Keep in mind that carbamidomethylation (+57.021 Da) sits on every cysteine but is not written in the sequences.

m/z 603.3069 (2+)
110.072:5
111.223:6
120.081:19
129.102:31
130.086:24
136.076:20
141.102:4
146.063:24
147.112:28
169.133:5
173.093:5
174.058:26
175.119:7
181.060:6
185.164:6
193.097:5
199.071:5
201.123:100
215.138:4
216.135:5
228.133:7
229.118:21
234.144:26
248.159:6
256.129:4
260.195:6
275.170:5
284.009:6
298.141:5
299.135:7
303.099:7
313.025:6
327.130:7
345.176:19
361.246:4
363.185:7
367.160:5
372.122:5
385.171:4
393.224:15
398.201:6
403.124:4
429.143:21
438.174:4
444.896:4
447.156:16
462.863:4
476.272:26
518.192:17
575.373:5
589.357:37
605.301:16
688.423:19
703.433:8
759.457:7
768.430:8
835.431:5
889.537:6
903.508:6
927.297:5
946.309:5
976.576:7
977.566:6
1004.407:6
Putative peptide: (ac)-MESGAVLLESK
ID confidence: secure, 99%
Calculated monoisotopic mass: 1204.6009 Da; Precursor error: -1.4 ppm; Matched intensity: 47%; Taxon: Homo sapiens; Neutral mass: 1204.599 Da; Residues the ladder does not order: S3-G4
Peak identities: 589.357 y5; 129.102 y1-H2O; 147.112 y1; 234.144 y2; 476.272 y4; 174.058 b1; 146.063 a1; 130.086 y1-NH3; 429.143 b4-H2O; 345.176 y3-H2O; 688.423 y6; 518.192 b5; 447.156 b4; 303.099 b2; 228.133 internal GAV; 363.185 y3; 759.457 y7; 903.508 y9; 372.122 b3-H2O; 216.135 y2-H2O

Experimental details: The sample is from Homo sapiens. enzyme=trypsin. The peptide ions were fragmented by HCD.